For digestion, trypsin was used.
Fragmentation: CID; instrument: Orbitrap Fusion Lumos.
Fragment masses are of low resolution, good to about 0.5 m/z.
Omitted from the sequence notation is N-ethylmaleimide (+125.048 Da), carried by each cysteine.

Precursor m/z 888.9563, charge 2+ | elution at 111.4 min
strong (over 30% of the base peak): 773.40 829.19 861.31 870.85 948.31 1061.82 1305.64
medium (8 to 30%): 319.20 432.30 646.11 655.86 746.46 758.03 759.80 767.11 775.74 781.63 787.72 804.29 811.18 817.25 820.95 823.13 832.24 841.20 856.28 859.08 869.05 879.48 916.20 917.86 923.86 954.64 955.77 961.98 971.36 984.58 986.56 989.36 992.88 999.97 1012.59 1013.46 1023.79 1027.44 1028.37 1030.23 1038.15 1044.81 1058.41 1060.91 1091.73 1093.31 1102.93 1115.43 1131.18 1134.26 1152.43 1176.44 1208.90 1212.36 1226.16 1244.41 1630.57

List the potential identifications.
MVAGLEDISGGTLTIDGK (0.99)

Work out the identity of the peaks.
y3 +DGK = 319.20, y4 +I = 432.30, y6 +LT = 646.11, y8 +GT = 804.29, y9 +G = 861.31, y10 +S = 948.31, y11 +I = 1061.82, y12 +D = 1176.44, y13 +E = 1305.64, b8 = 829.19, b9 +S = 916.20, b11 +GG = 1030.23, b13 +TL = 1244.41, b17 = 1630.57, b8-H2O = 811.18

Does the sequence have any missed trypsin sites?
None were missed.

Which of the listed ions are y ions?
y3, y4, y6, y8, y9, y10, y11, y12 and y13.

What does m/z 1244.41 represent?
The ion at m/z 1244.41 is b13, corresponding to the first 13 residues (MVAGLEDISGGTL), charge 1+.

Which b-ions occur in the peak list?
b8, b9, b11, b13 and b17.